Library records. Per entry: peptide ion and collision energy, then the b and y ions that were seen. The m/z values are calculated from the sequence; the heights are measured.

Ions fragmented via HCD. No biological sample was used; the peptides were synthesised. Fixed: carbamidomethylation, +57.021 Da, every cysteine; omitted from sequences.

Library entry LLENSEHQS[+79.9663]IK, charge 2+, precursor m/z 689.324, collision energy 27
	MZ=147.113|INT=49 <y1>
	MZ=227.175|INT=100 <b2>
	MZ=260.197|INT=34 <y2>
	MZ=356.218|INT=24 <b3>
	MZ=427.195|INT=18 <y3>
	MZ=470.261|INT=10 <b4>
	MZ=511.719|INT=20 <y8++>
	MZ=555.254|INT=12 <y4>
	MZ=557.293|INT=7 <b5>
	MZ=576.240|INT=64 <y9++>
	MZ=632.782|INT=65 <y10++>
	MZ=686.336|INT=5 <b6>
	MZ=692.313|INT=29 <y5>
	MZ=821.355|INT=14 <y6>
	MZ=823.394|INT=25 <b7>
	MZ=908.387|INT=41 <y7>
	MZ=951.453|INT=20 <b8>
	MZ=1022.430|INT=60 <y8>
	MZ=1118.451|INT=4 <b9>
	MZ=1151.473|INT=52 <y9>
	MZ=1231.535|INT=6 <b10>
	MZ=1264.557|INT=9 <y10>

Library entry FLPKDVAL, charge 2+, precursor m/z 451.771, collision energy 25
	MZ=132.102|INT=11 <y1>
	MZ=203.139|INT=3 <y2>
	MZ=261.160|INT=22 <b2>
	MZ=321.695|INT=28 <y6++>
	MZ=545.329|INT=1 <y5>
	MZ=642.382|INT=100 <y6>
	MZ=700.403|INT=5 <b6>
	MZ=755.466|INT=2 <y7>
	MZ=771.440|INT=10 <b7>

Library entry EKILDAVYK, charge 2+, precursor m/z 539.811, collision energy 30
	MZ=147.113|INT=19 <y1>
	MZ=258.145|INT=12 <b2>
	MZ=310.176|INT=43 <y2>
	MZ=371.229|INT=28 <b3>
	MZ=409.245|INT=8 <y3>
	MZ=475.289|INT=20 <y8++>
	MZ=480.282|INT=26 <y4>
	MZ=484.313|INT=6 <b4>
	MZ=595.309|INT=44 <y5>
	MZ=599.340|INT=3 <b5>
	MZ=670.377|INT=1 <b6>
	MZ=708.393|INT=90 <y6>
	MZ=769.445|INT=3 <b7>
	MZ=821.477|INT=100 <y7>